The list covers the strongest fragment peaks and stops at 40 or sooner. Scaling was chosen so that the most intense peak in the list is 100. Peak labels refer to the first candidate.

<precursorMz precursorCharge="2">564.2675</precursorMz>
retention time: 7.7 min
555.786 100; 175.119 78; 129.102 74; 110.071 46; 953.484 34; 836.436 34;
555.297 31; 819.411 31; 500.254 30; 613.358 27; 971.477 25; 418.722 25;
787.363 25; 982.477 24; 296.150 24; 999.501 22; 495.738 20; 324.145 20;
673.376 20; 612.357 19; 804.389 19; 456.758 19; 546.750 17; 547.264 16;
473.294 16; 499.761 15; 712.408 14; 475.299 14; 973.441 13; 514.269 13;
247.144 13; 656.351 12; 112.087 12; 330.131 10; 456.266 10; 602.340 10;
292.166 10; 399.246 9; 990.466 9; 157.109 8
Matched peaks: 110.071 = imm. H, 112.087 = imm. R-17, 157.109 = y(1)-18, 175.119 = y(1), 296.150 = a(2), 324.145 = b(2), 495.738 = y(8)^2, 787.363 = y(7)-17, 804.389 = y(7), 973.441 = y(8)-17, 990.466 = y(8)
Candidate: HWGAGNC[Propionamide]RR (prob. 35%) or other (prob. 65%)

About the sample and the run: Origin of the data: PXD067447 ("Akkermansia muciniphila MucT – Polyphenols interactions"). Material from Akkermansia muciniphila ATCC BAA-835 was analysed. Sample details: strain: MucT (ATCC BAA-835); material: cells; medium: basal medium; treatment: vehicle control; time: 21 h. The peptides come from proteins digested with trypsin. Acquired on Orbitrap Exploris 480 with HCD.